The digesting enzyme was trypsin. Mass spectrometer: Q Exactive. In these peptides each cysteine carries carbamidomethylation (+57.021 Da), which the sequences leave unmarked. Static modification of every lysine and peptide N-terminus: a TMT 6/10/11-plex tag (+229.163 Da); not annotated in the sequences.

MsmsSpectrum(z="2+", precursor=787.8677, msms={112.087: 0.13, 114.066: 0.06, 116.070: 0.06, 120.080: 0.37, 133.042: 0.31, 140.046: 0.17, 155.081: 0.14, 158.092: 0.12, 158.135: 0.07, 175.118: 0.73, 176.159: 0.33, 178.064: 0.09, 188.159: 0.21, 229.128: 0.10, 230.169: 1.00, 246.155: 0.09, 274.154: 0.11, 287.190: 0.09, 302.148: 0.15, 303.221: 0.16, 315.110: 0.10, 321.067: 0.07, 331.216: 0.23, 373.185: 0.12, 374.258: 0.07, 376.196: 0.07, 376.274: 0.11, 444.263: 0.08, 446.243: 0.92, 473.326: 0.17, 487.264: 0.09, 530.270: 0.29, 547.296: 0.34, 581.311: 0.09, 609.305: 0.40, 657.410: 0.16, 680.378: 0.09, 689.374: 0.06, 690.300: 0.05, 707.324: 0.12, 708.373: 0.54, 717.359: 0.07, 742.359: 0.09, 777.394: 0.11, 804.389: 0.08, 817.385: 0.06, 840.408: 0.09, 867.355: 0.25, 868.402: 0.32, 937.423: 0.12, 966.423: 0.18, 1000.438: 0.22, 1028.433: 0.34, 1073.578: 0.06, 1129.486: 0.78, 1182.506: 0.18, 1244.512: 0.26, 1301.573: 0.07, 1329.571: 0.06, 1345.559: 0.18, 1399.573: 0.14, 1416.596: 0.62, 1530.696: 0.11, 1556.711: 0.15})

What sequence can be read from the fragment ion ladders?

The precursor, m/z 787.8677 with charge state 2+, has neutral mass 1573.721 Da.

Series: y; read from: C-terminus; start: water plus a proton (19.018):
y1 175.118: +156.100 = R
y2 246.155: +71.037 = A
y? 547.296: +301.141 = unidentified residues
y? 707.324: +160.028 = C(+57.02)
y? 867.355: +160.031 = C(+57.02)
y? 966.423: +99.068 = V
y? 1129.486: +163.063 = Y
y? 1244.512: +115.026 = D
Intact peptide (MH+) less the final y ion: 330.22 = T with the terminal +229.16

The b-ion series, read from the N-terminus, with a start of 1.007 (one proton):
b1 331.216: +330.209 = T with the terminal +229.16
b2 446.243: +115.027 = D
b3 609.305: +163.062 = Y
b4 708.373: +99.068 = V
b5 868.402: +160.029 = C(+57.02)
b6 1028.433: +160.031 = C(+57.02)
b8 1182.506: +154.073 = possibly G + P (order not shown)
b9 1329.571: +147.065 = F
Last b -> MH+ - H2O (whole peptide): 227.15 = possibly A + R, or L/I + N, or Q + V (order not shown)

So far the sequence reads TDYVCC[154.073 Da]FAR, with masses in place of the unread parts.

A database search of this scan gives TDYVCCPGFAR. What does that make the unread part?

PG accounts for the 154.073 gap (calc. 154.074).
Whole peptide: calculated 1573.722 Da, measured 1573.721.

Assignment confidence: 99%
Ions assigned: y1 at 175.12; y2 at 246.16; y5 at 547.30; y5^2 at 274.15; y6 at 707.32; y7 at 867.36; y8 at 966.42; y9 at 1129.49; y10 at 1244.51; b1 at 331.22; b2 at 446.24; b3 at 609.31; b4 at 708.37; b5 at 868.40; b6 at 1028.43; b8 at 1182.51; b9 at 1329.57; y1-NH3 at 158.09; y2-NH3 at 229.13; y3-NH3 at 376.20; y5-NH3 at 530.27; y6-NH3 at 690.30; a1 at 303.22; a3 at 581.31; a4 at 680.38; a5 at 840.41; a6 at 1000.44; a9 at 1301.57; internal PG at 155.08; internal PGF at 302.15; internal CPG at 315.11; internal CC at 321.07; internal PGFA at 373.19; R-NH3 immonium at 112.09; F immonium at 120.08; C(cam) immonium at 133.04; tag ion at 230.17